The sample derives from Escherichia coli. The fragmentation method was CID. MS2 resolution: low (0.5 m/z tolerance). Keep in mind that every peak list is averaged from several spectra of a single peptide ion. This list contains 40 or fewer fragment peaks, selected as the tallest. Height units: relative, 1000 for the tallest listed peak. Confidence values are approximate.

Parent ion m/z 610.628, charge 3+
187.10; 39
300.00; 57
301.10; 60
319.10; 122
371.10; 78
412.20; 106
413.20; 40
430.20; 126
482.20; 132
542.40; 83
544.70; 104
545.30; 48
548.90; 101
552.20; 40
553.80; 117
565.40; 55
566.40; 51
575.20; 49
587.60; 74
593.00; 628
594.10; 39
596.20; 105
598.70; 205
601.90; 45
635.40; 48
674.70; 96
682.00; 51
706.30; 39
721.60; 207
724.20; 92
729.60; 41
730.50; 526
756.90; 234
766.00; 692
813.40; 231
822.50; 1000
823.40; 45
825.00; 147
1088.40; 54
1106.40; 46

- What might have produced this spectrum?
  {"DALAPHISAETIEYHY": "99%"}

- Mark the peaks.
  y2 (319.10), y3 (482.20), y5 (724.20), y11 2+ (682.00), y12 2+ (730.50), y13 2+ (766.00), y14 2+ (822.50), y14 3+ (548.90), b2 (187.10), b3 (300.00), b4 (371.10), b11 (1106.40), b11 2+ (553.80), b13 2+ (674.70), b15 2+ (825.00), y2-H2O (301.10), y5-H2O (706.30), y12-H2O 2+ (721.60), y14-H2O 2+ (813.40), b11-H2O (1088.40), b11-H2O 2+ (544.70), b9-H2O 2+ or b9-NH3 2+ (430.20)

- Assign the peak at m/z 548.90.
  At m/z 548.90 the ion is y14 3+, which denotes the last 14 residues (LAPHISAETIEYHY), charge 3+.

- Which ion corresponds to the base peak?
  Identity of m/z 822.50: y14 2+ - the last 14 residues (LAPHISAETIEYHY), charge 2+.